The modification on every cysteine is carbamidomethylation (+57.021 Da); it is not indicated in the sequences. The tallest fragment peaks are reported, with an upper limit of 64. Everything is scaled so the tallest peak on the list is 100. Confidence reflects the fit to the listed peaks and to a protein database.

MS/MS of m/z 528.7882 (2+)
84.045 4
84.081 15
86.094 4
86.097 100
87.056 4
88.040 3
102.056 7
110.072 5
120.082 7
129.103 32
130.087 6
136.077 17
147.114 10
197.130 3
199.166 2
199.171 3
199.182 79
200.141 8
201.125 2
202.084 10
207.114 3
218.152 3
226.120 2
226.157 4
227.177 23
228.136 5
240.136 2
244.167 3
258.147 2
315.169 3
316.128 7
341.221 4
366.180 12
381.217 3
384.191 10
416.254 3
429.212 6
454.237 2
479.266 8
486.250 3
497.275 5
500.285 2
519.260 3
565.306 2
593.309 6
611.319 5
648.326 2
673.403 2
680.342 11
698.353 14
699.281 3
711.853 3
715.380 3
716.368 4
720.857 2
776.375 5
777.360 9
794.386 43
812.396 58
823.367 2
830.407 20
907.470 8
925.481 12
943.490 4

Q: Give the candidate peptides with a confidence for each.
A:
- IIKVY[Phospho]N[Deamidated]LI [0.99]

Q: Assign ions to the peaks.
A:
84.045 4 ?
84.081 15 imm K-NH3
86.094 4 ?
86.097 100 imm L/I
87.056 4 ?
88.040 3 ?
102.056 7 ?
110.072 5 ?
120.082 7 ?
129.103 32 ?
130.087 6 ?
136.077 17 imm Y
147.114 10 ?
197.130 3 ?
199.166 2 ?
199.171 3 ?
199.182 79 a_2
200.141 8 ?
201.125 2 ?
202.084 10 ?
207.114 3 ?
218.152 3 ?
226.120 2 ?
226.157 4 ?
227.177 23 b_2
228.136 5 ?
240.136 2 ?
244.167 3 ?
258.147 2 ?
315.169 3 ?
316.128 7 ?
341.221 4 ?
366.180 12 ?
381.217 3 ?
384.191 10 ?
416.254 3 ?
429.212 6 ?
454.237 2 b_7-H2O++
479.266 8 ?
486.250 3 ?
497.275 5 ?
500.285 2 ?
519.260 3 ?
565.306 2 ?
593.309 6 ?
611.319 5 ?
648.326 2 ?
673.403 2 ?
680.342 11 b_5-NH3
698.353 14 ?
699.281 3 ?
711.853 3 ?
715.380 3 ?
716.368 4 ?
720.857 2 ?
776.375 5 ?
777.360 9 ?
794.386 43 b_6-H2O
812.396 58 b_6
823.367 2 ?
830.407 20 y_6
907.470 8 b_7-H2O
925.481 12 b_7
943.490 4 y_7

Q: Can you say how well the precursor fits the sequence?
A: The theoretical m/z is 528.7907, which gives an error of -4.7 ppm.

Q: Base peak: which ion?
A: The identity of the m/z 86.097 peak is imm L/I: the immonium ion of leucine or isoleucine.

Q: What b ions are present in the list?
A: b2, b6 and b7.

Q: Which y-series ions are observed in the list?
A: y6 and y7.